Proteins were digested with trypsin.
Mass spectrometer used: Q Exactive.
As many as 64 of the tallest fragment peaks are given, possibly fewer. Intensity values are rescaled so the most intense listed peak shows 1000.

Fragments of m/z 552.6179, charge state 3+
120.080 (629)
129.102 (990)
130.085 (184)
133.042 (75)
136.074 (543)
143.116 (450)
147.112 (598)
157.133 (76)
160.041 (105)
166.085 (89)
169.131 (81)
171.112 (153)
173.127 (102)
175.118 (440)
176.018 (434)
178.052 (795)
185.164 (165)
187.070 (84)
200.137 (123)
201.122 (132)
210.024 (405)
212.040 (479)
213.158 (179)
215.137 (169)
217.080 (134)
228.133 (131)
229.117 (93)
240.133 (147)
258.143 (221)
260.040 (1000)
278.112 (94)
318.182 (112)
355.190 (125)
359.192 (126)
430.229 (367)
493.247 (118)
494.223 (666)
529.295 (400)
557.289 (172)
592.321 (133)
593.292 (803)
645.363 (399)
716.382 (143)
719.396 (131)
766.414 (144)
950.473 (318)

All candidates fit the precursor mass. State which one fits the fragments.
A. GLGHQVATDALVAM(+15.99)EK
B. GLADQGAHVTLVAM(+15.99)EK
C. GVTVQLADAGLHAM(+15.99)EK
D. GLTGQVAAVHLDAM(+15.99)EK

The peptide is GLGHQVATDALVAM(+15.99)EK (A).

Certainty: 99%
Annotation: 147.112 y1+ | 494.223 y4+ | 593.292 y5+ | 171.112 b2+ | 228.133 b3+ | 493.247 b5+ | 592.321 b6+ | 129.102 y1-H2O+ | 130.085 y1-NH3+ | 258.143 y2-H2O+ | 359.192 y3-CH4SO+ | 430.229 y4-CH4SO+ | 529.295 y5-CH4SO+ | 143.116 a2+ | 200.137 a3+